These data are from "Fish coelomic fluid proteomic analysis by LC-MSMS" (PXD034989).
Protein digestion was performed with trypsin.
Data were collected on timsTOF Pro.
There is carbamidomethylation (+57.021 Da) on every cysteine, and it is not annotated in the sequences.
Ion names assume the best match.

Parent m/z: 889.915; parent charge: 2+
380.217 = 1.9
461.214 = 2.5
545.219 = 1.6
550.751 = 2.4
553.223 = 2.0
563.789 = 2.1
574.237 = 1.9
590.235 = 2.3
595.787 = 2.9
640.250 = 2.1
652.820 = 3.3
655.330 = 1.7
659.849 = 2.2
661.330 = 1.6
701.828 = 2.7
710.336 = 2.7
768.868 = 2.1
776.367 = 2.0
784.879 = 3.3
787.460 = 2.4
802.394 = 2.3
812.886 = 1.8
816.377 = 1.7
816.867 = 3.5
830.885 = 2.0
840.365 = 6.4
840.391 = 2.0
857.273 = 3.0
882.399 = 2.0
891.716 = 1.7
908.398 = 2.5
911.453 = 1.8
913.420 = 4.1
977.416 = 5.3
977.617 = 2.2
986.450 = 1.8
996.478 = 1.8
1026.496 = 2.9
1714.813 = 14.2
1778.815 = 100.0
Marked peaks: 553.22 [y4], 590.24 [b5], 640.25 [y5], 701.83 [y12-NH3²⁺], 710.34 [y12²⁺], 776.37 [y7-CH4SO], 802.39 [b7], 816.38 [y14²⁺], 840.37 [y7], 913.42 [y8-CH4SO], 977.42 [y8], 1026.50 [b9], 1778.82 [p]
Shortlist:
1. FPDTEVLHSLSCM(ox)AR (strong, 90%)
PTMs: oxidation on M13; Intensity explained: 66%; Bond coverage: 8 of 14; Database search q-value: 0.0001